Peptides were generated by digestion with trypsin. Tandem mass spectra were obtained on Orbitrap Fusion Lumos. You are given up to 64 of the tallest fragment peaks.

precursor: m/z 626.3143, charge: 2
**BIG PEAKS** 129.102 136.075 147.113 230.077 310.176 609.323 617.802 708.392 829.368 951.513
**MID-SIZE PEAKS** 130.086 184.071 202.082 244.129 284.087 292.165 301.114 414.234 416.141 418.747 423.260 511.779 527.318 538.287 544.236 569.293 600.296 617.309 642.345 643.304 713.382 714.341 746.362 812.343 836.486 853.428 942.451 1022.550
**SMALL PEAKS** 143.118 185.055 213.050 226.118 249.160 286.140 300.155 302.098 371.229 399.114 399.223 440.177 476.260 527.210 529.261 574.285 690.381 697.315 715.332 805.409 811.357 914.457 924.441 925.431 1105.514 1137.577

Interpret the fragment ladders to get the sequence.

Charge 2+ and m/z 626.3143 put the neutral mass of the precursor at 1250.614 Da.

y series (read from the C-terminus; start 19.018, water plus a proton):
y1 147.113: +128.095 = K
y2 310.176: +163.063 = Y
y3 423.260: +113.084 = L/I
y4 538.287: +115.027 = D
y5 609.323: +71.036 = A
y6 708.392: +99.069 = V
y7 836.486: +128.094 = K
y8 951.513: +115.027 = D
y9 1022.550: +71.037 = A
y10 1137.577: +115.027 = D
Gap from the last y ion to MH+: 114.04 = N

Here is the b series, read from the N-terminus and starting from a proton (1.007):
b2 230.077: +229.070 = a mass that would fit D + N
b3 301.114: +71.037 = A
b4 416.141: +115.027 = D
b5 544.236: +128.095 = K
b6 643.304: +99.068 = V
b7 714.341: +71.037 = A
b8 829.368: +115.027 = D
b9 942.451: +113.083 = L/I
b10 1105.514: +163.063 = Y
Step from the last b ion to MH+ less water: 128.10 = K

We match the spectrum to NDADKVADIYK, calculated mass 1250.614 Da. The steps do not tell L from I, so the letters chosen there are not shown by the ladders.

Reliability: almost certain, 99%
Annotation: y1 +K 147.113 | y2 +Y 310.176 | y3 +I 423.260 | y4 +D 538.287 | y5 +A 609.323 | y6 +V 708.392 | y7 +K 836.486 | y7²⁺ 418.747 | y8 +D 951.513 | y8²⁺ 476.260 | y9 +A 1022.550 | y9²⁺ 511.779 | y10 +D 1137.577 | y10²⁺ 569.293 | b2 +ND 230.077 | b3 +A 301.114 | b4 +D 416.141 | b5 +K 544.236 | b6 +V 643.304 | b7 +A 714.341 | b8 +D 829.368 | b9 +I 942.451 | b10 +Y 1105.514 | y1-H2O 129.102 | y1-NH3 130.086 | y2-H2O 292.165 | y6-H2O 690.381 | b2-NH3 213.050 | b3-NH3 284.087 | b4-NH3 399.114 | b5-NH3 527.210 | b7-NH3 697.315 | b8-H2O 811.357 | b8-NH3 812.343 | b9-H2O 924.441 | b9-NH3 925.431 | a2 202.082 | a9 914.457 | parent-H2O²⁺ 617.309 | parent-NH3²⁺ 617.802 | DK internal 244.129 | VAD internal 286.140 | ADI internal 300.155 | DAD internal 302.098 | VADI internal 399.223 | ADKV internal 414.234 | Imm-Y 136.075